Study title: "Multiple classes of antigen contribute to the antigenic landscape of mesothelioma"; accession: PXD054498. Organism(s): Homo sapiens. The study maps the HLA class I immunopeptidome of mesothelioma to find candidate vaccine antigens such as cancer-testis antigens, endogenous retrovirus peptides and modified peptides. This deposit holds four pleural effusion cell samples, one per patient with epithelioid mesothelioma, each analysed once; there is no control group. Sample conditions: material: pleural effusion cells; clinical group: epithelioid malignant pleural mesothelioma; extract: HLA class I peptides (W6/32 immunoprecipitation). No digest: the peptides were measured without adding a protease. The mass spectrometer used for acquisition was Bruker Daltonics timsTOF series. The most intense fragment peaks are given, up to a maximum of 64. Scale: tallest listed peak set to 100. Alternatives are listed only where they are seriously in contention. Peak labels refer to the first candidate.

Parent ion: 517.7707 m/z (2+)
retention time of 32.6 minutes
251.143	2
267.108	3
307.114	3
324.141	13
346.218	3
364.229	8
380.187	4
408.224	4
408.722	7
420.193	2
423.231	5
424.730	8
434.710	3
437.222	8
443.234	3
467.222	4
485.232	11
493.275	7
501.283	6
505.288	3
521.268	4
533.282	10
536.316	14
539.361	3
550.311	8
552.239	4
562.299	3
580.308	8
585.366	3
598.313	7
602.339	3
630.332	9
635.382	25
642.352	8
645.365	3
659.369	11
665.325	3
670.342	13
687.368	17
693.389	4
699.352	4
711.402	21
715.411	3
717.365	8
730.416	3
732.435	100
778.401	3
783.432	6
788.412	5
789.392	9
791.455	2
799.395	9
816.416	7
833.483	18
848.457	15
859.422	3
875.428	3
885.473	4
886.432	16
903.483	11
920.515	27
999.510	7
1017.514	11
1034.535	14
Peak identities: {"711.402": "y6", "687.368": "b5", "848.457": "y7", "1034.535": "precursor", "324.141": "b2", "485.232": "y4", "659.369": "a5", "437.222": "b3", "550.311": "b4", "580.308": "y5-H2O", "364.229": "internal HLL", "424.730": "y7 2+", "598.313": "y5", "493.275": "internal LLHE", "816.416": "b6", "501.283": "internal HLLH", "788.412": "a6", "693.389": "y6-H2O", "380.187": "internal LHE", "467.222": "y4-H2O"}
Possible identities:
#1 WHLLHESL (confident)
Backbone bonds with an ion: 6 of 7; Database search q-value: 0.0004; Observed mass: 1033.527 Da; Residues the ladder does not order: S7-L8